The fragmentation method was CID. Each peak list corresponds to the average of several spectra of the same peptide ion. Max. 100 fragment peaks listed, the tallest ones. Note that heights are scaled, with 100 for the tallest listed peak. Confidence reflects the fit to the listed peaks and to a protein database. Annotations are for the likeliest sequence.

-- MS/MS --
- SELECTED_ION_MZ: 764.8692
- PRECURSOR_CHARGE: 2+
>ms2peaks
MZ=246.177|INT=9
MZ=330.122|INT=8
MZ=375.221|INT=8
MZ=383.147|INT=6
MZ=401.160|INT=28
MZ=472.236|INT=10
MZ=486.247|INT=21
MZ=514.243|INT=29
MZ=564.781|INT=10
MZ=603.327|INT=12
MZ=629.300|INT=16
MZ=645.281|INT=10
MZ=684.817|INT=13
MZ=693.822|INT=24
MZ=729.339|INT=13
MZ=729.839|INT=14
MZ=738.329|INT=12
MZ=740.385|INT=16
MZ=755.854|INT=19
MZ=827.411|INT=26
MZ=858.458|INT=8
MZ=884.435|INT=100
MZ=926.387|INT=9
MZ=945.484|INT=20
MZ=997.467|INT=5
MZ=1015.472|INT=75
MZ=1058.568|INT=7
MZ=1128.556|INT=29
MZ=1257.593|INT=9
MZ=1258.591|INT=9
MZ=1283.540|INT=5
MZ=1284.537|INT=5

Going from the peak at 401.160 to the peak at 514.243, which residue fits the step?
Observed difference: 113.083. Matching residue: leucine or isoleucine (L/I). Residue mass: 113.084.

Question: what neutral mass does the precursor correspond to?
Subtract 1.00728 from the m/z and multiply the result by 2: 1527.724 Da.

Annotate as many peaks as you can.
246.177 = y2, 330.122 = internal-AEE, 375.221 = y3, 383.147 = b4-H2O, 401.160 = b4, 472.236 = y4-H2O, 486.247 = a5, 514.243 = b5, 564.781 = y10²⁺, 603.327 = y5, 629.300 = y11²⁺, 645.281 = b6, 684.817 = y12-H2O²⁺, 693.822 = y12²⁺, 729.339 = y13²⁺, 729.839 = y13²⁺ iso1, 740.385 = y6, 755.854 = parent-H2O²⁺, 827.411 = y7, 884.435 = y8, 926.387 = b9, 997.467 = y9-H2O, 1015.472 = y9, 1128.556 = y10, 1257.593 = y11, 1258.591 = y11 iso1, 1283.540 = b12, 1284.537 = b12 iso1

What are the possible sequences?
AAEELMGSHLDEVK
ID confidence: 99%

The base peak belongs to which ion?
m/z 884.435: y8, the last 8 residues (GSHLDEVK), charge 1+.

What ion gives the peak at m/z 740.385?
Peak at m/z 740.385, assigned y6: the last 6 residues (HLDEVK), charge 1+.